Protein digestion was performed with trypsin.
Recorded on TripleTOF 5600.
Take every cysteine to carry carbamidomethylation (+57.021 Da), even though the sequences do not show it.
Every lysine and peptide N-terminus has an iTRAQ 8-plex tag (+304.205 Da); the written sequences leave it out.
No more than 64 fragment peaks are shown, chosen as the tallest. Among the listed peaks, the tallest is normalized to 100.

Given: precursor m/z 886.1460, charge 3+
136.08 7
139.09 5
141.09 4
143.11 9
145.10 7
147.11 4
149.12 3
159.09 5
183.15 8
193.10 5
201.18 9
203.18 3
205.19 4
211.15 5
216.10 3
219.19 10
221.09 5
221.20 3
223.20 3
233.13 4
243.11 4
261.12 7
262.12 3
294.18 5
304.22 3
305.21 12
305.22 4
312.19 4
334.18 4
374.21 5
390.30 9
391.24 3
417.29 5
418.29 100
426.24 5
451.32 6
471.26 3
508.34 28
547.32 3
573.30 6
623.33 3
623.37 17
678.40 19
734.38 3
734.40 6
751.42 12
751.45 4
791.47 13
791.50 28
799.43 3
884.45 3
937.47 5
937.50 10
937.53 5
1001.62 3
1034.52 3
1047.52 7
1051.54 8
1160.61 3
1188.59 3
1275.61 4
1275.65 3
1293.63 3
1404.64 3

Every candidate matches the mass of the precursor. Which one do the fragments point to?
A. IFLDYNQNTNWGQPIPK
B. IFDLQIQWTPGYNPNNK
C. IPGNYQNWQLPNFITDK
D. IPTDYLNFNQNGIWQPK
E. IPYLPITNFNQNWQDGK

Best fit: E
Compare the matched b and y ions: 2 for A, 2 for B, 2 for C, 2 for D and 11 for E.

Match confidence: 99%
Identified fragments: 136.08 imm(Y), 159.09 imm(W), 305.21 intact tag, 390.30 a1+, 418.29 b1+, 451.32 y1+, 471.26 internal-PYLP, 508.34 y2+, 573.30 internal-PITNF, 623.37 y3+, 678.40 b3+, 734.40 y4-NH3+, 751.42 y4+, 791.50 b4+, 937.50 y5+, 1001.62 b6+, 1034.52 y6-NH3+, 1051.54 y6+, 1275.65 y8-H2O+, 1293.63 y8+